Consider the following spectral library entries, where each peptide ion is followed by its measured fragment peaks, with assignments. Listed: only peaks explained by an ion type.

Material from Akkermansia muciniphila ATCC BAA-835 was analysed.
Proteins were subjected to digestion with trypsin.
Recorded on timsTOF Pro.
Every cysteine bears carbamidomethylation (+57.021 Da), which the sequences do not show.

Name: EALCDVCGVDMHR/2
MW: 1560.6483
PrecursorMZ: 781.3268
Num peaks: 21
312.178 11 y2
314.173 11 b3
389.147 15 int LCD
443.218 24 y3
474.202 14 b4
488.218 11 int LCDV
558.242 42 y4
571.213 15 b5-H2O
589.224 34 b5
616.235 12 y10-NH3^2
670.284 15 b6-H2O
688.293 26 b6
714.338 53 y6
772.325 51 prec-H2O^2
874.361 105 y7
973.425 11 y8
1088.460 35 y9
1248.489 65 y10
1361.567 83 y11
1432.611 25 y12
1561.651 999 prec
How sure: high, 99%

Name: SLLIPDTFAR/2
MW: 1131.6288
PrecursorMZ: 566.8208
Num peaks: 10
201.124 23 b2
314.206 174 b3
399.296 25 a4
427.289 41 b4
494.270 77 y4
609.294 42 y5
689.321 20 y6-NH3
706.349 999 y6
819.433 144 y7
932.519 72 y8
How sure: high, 99%

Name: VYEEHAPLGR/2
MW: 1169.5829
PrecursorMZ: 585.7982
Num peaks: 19
235.145 26 a2
263.140 25 b2
392.181 25 b3
396.150 13 int EEH
422.153 12 int YEE
425.250 12 y4-NH3
442.276 149 y4
513.313 150 y5
521.223 15 b4
630.286 36 a5
650.371 156 y6
658.281 47 b5
729.319 52 b6
761.404 17 y7-H2O
779.417 24 y7
890.445 43 y8-H2O
908.456 180 y8
1071.520 183 y9
1170.589 999 prec
How sure: high, 99%